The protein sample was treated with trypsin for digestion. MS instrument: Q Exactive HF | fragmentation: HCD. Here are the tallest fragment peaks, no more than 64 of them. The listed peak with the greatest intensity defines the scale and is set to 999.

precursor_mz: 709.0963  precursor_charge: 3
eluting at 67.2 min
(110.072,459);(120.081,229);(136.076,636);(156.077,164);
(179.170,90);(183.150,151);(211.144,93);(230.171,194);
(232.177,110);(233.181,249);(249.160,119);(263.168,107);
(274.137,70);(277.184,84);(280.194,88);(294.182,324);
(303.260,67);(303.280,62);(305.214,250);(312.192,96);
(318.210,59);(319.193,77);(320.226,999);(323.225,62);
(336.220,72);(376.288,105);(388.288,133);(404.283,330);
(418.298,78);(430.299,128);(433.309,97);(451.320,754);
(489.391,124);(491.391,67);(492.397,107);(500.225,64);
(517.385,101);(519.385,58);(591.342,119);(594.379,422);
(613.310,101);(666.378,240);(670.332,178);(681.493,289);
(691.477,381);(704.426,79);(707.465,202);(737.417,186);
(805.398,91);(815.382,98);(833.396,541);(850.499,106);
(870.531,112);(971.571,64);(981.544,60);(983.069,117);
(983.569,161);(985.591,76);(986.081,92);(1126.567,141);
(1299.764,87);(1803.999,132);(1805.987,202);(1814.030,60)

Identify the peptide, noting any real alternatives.
[TMTpro]-VFDAIMNFK[TMTpro]K[TMTpro], 0.99

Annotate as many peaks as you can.
imm(F) = 120.081, whole tag = 305.214, a1 = 376.288, b1 = 404.283, y1-H2O = 433.309, y1 = 451.320, b3 = 666.378, b4 = 737.417, b5 = 850.499, b6 = 981.544

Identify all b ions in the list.
b1, b3, b4, b5 and b6.

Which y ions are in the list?
y1.